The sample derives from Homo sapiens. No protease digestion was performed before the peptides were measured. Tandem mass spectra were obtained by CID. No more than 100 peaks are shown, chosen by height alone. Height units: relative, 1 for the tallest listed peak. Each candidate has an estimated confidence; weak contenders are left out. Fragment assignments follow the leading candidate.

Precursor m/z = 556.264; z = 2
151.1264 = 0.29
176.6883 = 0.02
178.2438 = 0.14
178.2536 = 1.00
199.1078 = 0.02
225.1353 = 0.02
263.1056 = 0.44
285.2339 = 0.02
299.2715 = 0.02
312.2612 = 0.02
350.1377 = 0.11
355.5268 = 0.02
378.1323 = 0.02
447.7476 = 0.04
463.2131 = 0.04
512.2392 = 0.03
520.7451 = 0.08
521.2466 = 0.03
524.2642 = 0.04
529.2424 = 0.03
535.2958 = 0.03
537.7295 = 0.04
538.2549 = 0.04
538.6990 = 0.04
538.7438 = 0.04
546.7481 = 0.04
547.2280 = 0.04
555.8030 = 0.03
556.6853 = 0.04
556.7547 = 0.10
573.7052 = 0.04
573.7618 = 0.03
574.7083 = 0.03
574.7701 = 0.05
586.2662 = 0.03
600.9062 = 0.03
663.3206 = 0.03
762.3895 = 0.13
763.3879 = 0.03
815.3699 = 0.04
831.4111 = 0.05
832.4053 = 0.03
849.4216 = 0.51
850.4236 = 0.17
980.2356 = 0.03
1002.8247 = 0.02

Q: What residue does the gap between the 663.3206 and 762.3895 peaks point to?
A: The gap equals 99.0689 and corresponds to valine (V), which has a residue mass of 99.0684.

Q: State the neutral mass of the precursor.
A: Taking the proton mass 1.00728 off the m/z and then multiplying by 2 gives 1110.513 Da.

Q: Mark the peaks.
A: y2-CH4SO = 199.1078, y2 = 263.1056, y3 = 350.1377, y8-H2O++ = 463.2131, y9++ = 520.7451, y9++ isotope = 521.2466, precursor-CH4SO++ = 524.2642, y5 = 586.2662, b6 = 663.3206, b7 = 762.3895, b7 isotope = 763.3879, y7 = 815.3699, b8-H2O = 831.4111, b8 = 849.4216, b8 isotope = 850.4236

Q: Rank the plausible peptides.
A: APQTQHVSPM(ox)
Conf.: secure, 99%

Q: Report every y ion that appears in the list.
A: y2, y3, y5, y7 and y9.